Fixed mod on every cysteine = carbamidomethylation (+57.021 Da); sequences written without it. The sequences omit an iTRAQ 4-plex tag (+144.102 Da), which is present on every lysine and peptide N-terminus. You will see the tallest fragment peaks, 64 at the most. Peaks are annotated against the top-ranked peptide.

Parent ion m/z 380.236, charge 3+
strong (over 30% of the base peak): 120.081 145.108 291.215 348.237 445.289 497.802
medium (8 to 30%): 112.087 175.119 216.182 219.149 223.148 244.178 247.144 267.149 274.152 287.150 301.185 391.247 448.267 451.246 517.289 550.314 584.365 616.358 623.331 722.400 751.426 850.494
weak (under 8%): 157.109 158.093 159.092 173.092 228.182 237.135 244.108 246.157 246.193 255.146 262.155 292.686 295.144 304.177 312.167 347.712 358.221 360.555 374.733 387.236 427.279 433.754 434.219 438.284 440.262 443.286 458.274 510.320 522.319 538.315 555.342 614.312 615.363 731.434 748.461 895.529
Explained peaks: 291.215: y(1) +K, 348.237: y(2) +G, 445.289: y(3) +P, 223.148: y(3) 2+, 748.461: y(5) +FR, 374.733: y(5) 2+, 895.529: y(6) +F, 448.267: y(6) 2+, 244.178: b(1) +V, 391.247: b(2) +F, 538.315: b(3) +F, 347.712: b(4) 2+ +R, 427.279: y(3)-H2O, 584.365: y(4)-NH3, 292.686: y(4)-NH3 2+, 731.434: y(5)-NH3, 387.236: b(5)-H2O 2+, 216.182: a(1), 510.320: a(3), 267.149: FF-CO internal, 295.144: FF internal, 304.177: FR internal, 451.246: FFR internal, 112.087: imm R-NH3, 120.081: imm F, 145.108: intact tag
Ranked matches:
#1 VFFRPGK - 99%
Intensity explained: 61%
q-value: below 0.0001
Protein match: Unconventional myosin-VI (Myo6, Q64331)
Species: Mus musculus
Measured neutral mass: 1137.686 Da
Order not fixed by the main ion series: none

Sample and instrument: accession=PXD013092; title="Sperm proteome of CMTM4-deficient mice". In terms of species, the sample is from Mus musculus. Experimental condition: material: sperm; itraq mix: Cmtm4 knockout and wild type. The protease used was trypsin. Mass spectrometer: Q Exactive.